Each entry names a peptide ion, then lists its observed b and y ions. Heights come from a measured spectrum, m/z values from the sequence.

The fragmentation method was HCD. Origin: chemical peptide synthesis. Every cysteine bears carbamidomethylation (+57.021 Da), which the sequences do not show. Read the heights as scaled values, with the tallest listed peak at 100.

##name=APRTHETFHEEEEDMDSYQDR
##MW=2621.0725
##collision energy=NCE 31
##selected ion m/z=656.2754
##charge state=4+
peak 1077.522 / 4.1 [b9]
peak 1030.395 / 2.6 [y16^2]
peak 1029.394 / 4.1 [y8]
peak 1021.413 / 5.8 [b17^2]
peak 977.897 / 12.1 [b16^2]
peak 940.464 / 7.9 [b8]
peak 920.384 / 7.7 [b15^2]
peak 915.350 / 2.9 [y14^2]
peak 914.367 / 5.1 [y7]
peak 854.864 / 100.0 [b14^2]
peak 797.350 / 18.8 [b13^2]
peak 793.395 / 1.1 [b7]
peak 783.327 / 54.5 [y6]
peak 732.829 / 21.5 [b12^2]
peak 692.347 / 3.4 [b6]
peak 681.278 / 0.8 [b17^3]
peak 668.307 / 65.4 [b11^2]
peak 668.300 / 65.4 [y5]
peak 652.267 / 3.5 [b16^3]
peak 644.251 / 0.7 [y15^3]
peak 603.786 / 13.5 [b10^2]
peak 581.268 / 32.4 [y4]
peak 570.245 / 24.2 [b14^3]
peak 563.305 / 5.2 [b5]
peak 539.265 / 7.9 [b9^2]
peak 531.902 / 5.9 [b13^3]
peak 488.888 / 5.9 [b12^3]
peak 470.735 / 0.9 [b8^2]
peak 457.687 / 0.8 [y7^2]
peak 445.874 / 4.0 [b11^3]
peak 426.246 / 0.7 [b4]
peak 418.204 / 36.2 [y3]
peak 402.860 / 1.1 [b10^3]
peak 397.201 / 0.9 [b7^2]
peak 392.167 / 1.1 [y6^2]
peak 346.677 / 4.0 [b6^2]
peak 334.654 / 2.6 [y5^2]
peak 325.198 / 0.7 [b3]
peak 291.138 / 4.5 [y4^2]
peak 290.146 / 9.2 [y2]
peak 282.156 / 1.7 [b5^2]
peak 175.119 / 13.7 [y1]
peak 169.097 / 0.6 [b2]

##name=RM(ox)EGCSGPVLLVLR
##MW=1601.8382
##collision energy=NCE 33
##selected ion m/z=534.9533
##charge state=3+
peak 1103.497 / 3.5 [b10]
peak 990.413 / 15.5 [b9]
peak 953.614 / 6.2 [y9]
peak 866.582 / 10.1 [y8]
peak 809.561 / 41.0 [y7]
peak 794.292 / 78.4 [b7]
peak 737.271 / 8.1 [b6]
peak 712.508 / 30.6 [y6]
peak 650.358 / 3.5 [y12^2]
peak 650.238 / 11.4 [b5]
peak 613.440 / 100.0 [y5]
peak 552.252 / 3.2 [b10^2]
peak 500.355 / 82.4 [y4]
peak 495.710 / 3.4 [b9^2]
peak 490.208 / 20.1 [b4]
peak 446.176 / 8.0 [b8^2]
peak 433.795 / 1.2 [y8^2]
peak 433.186 / 6.0 [b3]
peak 405.284 / 20.6 [y7^2]
peak 397.650 / 7.3 [b7^2]
peak 387.271 / 37.1 [y3]
peak 325.623 / 2.0 [b5^2]
peak 307.223 / 2.1 [y5^2]
peak 304.144 / 1.8 [b2]
peak 288.203 / 10.3 [y2]
peak 245.608 / 7.1 [b4^2]
peak 217.097 / 1.4 [b3^2]
peak 175.119 / 19.6 [y1]

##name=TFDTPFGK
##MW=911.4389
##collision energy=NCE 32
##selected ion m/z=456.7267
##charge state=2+
peak 811.398 / 16.1 [y7]
peak 664.330 / 100.0 [y6]
peak 549.303 / 35.4 [y5]
peak 448.255 / 84.7 [y4]
peak 364.150 / 7.2 [b3]
peak 351.203 / 12.1 [y3]
peak 249.123 / 27.1 [b2]
peak 204.134 / 23.7 [y2]
peak 147.113 / 32.0 [y1]

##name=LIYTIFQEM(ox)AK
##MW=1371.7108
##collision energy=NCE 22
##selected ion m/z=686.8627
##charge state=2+
peak 1259.634 / 1.6 [y10]
peak 1226.613 / 2.4 [b10]
peak 1155.575 / 1.0 [b9]
peak 1146.550 / 100.0 [y9]
peak 1008.540 / 1.8 [b8]
peak 983.487 / 46.5 [y8]
peak 882.439 / 36.2 [y7]
peak 879.497 / 2.7 [b7]
peak 769.355 / 92.6 [y6]
peak 751.439 / 3.1 [b6]
peak 630.321 / 3.5 [y10^2]
peak 622.286 / 19.0 [y5]
peak 604.370 / 12.3 [b5]
peak 573.779 / 71.1 [y9^2]
peak 494.228 / 13.0 [y4]
peak 491.286 / 21.3 [b4]
peak 441.723 / 2.2 [y7^2]
peak 390.239 / 17.2 [b3]
peak 365.185 / 4.6 [y3]
peak 227.175 / 56.2 [b2]
peak 218.150 / 4.0 [y2]
peak 147.113 / 2.9 [y1]

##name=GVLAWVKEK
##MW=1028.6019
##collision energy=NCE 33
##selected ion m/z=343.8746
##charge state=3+
peak 760.435 / 41.0 [y6]
peak 689.398 / 56.4 [y5]
peak 503.319 / 90.9 [y4]
peak 437.263 / 1.4 [y7^2]
peak 404.250 / 100.0 [y3]
peak 380.721 / 10.1 [y6^2]
peak 345.203 / 14.2 [y5^2]
peak 276.155 / 56.9 [y2]
peak 270.181 / 1.0 [b3]
peak 157.097 / 31.4 [b2]
peak 147.113 / 20.2 [y1]

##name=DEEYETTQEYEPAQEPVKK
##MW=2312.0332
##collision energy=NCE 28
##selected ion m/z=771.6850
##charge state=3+
peak 1317.668 / 20.3 [y11]
peak 1188.626 / 23.8 [y10]
peak 1034.989 / 45.6 [y17^2]
peak 1025.563 / 20.9 [y9]
peak 970.468 / 60.4 [y16^2]
peak 896.520 / 91.5 [y8]
peak 888.936 / 62.0 [y15^2]
peak 824.415 / 47.0 [y14^2]
peak 773.891 / 22.4 [y13^2]
peak 723.367 / 22.6 [y12^2]
peak 666.225 / 7.5 [b5]
peak 659.338 / 18.8 [y11^2]
peak 594.817 / 8.2 [y10^2]
peak 471.329 / 40.2 [y4]
peak 448.764 / 31.8 [y8^2]
peak 374.119 / 64.6 [b3]
peak 275.208 / 10.9 [y2]
peak 245.077 / 100.0 [b2]
peak 147.113 / 19.2 [y1]

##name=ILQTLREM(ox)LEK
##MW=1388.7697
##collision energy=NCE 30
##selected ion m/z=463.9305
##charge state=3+
peak 1035.550 / 7.4 [y8]
peak 1001.545 / 4.0 [b8]
peak 934.503 / 1.7 [y7]
peak 665.317 / 1.1 [y5]
peak 638.850 / 92.3 [y10^2]
peak 582.308 / 100.0 [y9^2]
peak 536.275 / 1.4 [y4]
peak 518.279 / 27.7 [y8^2]
peak 467.755 / 5.2 [y7^2]
peak 411.213 / 1.0 [y6^2]
peak 389.239 / 3.0 [y3]
peak 355.234 / 0.9 [b3]
peak 276.155 / 10.0 [y2]
peak 227.175 / 17.6 [b2]
peak 147.113 / 21.9 [y1]